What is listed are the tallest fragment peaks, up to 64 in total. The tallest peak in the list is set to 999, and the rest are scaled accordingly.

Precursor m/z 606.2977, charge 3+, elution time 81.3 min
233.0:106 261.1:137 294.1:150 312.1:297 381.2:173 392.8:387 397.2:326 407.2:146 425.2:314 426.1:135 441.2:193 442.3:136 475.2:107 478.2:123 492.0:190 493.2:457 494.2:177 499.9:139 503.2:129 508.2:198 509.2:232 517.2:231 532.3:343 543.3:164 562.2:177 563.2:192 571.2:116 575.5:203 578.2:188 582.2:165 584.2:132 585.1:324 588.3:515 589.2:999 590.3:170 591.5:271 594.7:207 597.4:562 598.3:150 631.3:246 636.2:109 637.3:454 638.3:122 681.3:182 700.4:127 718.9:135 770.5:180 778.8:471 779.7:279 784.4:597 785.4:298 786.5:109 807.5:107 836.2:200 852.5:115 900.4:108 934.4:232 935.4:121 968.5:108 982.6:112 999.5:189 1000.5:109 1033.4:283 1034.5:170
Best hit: LFEKEDGDVFQQFSK
Est. probability: 99%
Mods: none; Chemical formula: C83H121N19O27; Monoisotopic mass: 1815.8679 Da; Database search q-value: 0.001; Stretches of unproven order: E3-G7, F13-K15
What each peak is:
784.4	y_6
778.8	y_13^2+
637.3	y_5
392.8	y_6^2+
785.4	y_6 iso1
1033.4	b_9
509.2	y_4
934.4	b_8
517.2	b_9^2+
508.2	b_9-H2O^2+
381.2	y_3
1034.5	b_9 iso1
499.9	y_8^2+
261.1	b_2
718.9	b_12^2+
638.3	y_5 iso1
935.4	b_8 iso1
852.5	y_14^2+

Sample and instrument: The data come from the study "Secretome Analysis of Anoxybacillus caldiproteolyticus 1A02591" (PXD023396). The material is from Thermaerobacillus caldiproteolyticus. Conditions of this sample: strain: 1A02591; material: culture supernatant (secretome); medium: casein medium (0.3% casein, 0.2% yeast extract, artificial seawater, pH 7.5); time: 12 h growth at 55°C; extract: TCA/acetone precipitated proteins, trypsin digest; genome: JAEILW000000000. Proteolysis was carried out with trypsin. Fragmentation: CID; instrument: LTQ Orbitrap Elite. Fragment masses are of low resolution, good to about 0.5 m/z.